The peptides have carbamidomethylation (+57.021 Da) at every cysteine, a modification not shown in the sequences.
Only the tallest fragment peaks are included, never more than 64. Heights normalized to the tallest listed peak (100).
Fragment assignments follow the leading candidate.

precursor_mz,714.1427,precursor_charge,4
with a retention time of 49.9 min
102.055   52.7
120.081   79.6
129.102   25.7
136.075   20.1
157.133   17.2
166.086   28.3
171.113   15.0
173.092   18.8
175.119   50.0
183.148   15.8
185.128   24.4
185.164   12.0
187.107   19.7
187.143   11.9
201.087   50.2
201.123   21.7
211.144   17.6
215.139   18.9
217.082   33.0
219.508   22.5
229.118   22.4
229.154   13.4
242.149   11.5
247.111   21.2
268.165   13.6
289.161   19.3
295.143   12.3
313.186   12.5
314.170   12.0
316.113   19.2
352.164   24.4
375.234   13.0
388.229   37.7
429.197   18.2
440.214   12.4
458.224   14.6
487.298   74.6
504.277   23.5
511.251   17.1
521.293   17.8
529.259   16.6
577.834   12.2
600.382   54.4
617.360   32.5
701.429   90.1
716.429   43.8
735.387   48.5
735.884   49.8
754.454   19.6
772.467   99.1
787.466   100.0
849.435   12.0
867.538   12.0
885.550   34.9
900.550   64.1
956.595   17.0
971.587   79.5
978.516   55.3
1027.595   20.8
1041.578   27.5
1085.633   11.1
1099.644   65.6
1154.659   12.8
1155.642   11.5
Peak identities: {"imm. E": 102.055, "y1": 175.119, "b2": 247.111, "y2": 289.161, "internal-VVN": 313.186, "internal-IAE": 314.170, "internal-AED": 316.113, "y3": 388.229, "internal-IAED": 429.197, "y4": 487.298, "b10^2+": 521.293, "b11^2+": 577.834, "y5": 600.382, "y6": 701.429, "b14^2+": 735.387, "b14^2+ 13C": 735.884, "y7-18": 754.454, "y7": 772.467, "b16^2+": 849.435, "y8-18": 867.538, "y8": 885.550, "y9": 956.595, "b10": 1041.578, "y10": 1085.633, "b11": 1154.659}
Rank 1: VM(ox)QSGKPLAIIAEDVEAEALATLVVNR
Estimated confidence: 0.99
Formula: C124H213N33O41S | Explained intensity: 43% | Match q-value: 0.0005 | Order not shown by the fragments: V1-M2, Q3-I10, A12-D14, V15-E16

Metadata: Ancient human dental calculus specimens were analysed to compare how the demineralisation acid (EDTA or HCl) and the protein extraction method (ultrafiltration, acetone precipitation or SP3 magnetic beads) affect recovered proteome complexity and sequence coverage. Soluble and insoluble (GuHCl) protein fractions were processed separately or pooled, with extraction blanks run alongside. Sample conditions: organism: Homo sapiens; material: ancient dental calculus; protein fraction: insoluble (GuHCl). Peptides were produced with trypsin as the protease.